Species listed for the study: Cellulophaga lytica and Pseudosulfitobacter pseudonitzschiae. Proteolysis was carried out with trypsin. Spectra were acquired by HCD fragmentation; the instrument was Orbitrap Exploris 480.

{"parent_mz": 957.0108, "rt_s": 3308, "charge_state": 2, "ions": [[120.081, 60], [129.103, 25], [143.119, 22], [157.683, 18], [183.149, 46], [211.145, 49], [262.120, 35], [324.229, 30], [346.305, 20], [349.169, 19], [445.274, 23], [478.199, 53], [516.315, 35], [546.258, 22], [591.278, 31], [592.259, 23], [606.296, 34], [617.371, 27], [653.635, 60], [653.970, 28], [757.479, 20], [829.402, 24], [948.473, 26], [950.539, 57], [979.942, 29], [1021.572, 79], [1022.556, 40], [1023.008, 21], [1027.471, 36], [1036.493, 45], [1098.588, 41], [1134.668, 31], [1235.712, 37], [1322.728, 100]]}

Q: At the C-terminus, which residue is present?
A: K, lysine.

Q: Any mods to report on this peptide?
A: No modifications to list.

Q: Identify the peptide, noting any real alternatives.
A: DTFNISTLASFVTAGAGIK
Certainty: 99%

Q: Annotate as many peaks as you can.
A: 445.27 y5 | 516.32 y6 | 617.37 y7 | 950.54 y10 | 1021.57 y11 | 1134.67 y12 | 1235.71 y13 | 1322.73 y14 | 478.20 b4 | 591.28 b5 | 129.10 y1-18 | 948.47 precursor-17^2 | 262.12 internal-FN | 120.08 Imm-F

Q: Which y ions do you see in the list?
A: y5, y6, y7, y10, y11, y12, y13 and y14.